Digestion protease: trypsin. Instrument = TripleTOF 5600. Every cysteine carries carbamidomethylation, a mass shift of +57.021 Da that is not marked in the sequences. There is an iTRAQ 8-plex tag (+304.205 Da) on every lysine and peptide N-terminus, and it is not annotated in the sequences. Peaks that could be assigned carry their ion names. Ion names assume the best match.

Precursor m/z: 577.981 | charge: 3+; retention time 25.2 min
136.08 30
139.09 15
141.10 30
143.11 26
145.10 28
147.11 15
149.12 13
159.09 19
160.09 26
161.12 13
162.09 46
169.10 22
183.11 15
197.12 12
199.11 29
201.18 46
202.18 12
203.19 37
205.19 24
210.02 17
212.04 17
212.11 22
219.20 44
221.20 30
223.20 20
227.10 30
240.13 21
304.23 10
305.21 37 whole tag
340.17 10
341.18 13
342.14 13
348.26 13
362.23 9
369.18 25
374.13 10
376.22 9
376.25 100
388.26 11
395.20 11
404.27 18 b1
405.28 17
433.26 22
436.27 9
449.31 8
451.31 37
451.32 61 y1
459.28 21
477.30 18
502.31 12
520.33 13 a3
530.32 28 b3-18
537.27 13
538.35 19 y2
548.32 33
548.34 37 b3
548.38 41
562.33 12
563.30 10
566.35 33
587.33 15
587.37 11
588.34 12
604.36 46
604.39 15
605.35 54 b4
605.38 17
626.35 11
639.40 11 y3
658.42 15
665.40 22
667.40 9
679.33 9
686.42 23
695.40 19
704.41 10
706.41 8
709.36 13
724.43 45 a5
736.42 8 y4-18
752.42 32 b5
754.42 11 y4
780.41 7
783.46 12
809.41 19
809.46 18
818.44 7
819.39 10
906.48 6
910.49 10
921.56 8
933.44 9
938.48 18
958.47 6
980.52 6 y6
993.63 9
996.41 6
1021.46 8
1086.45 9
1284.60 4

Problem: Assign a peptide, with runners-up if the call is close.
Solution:
- VSGGFPEDTSK | very high, 99%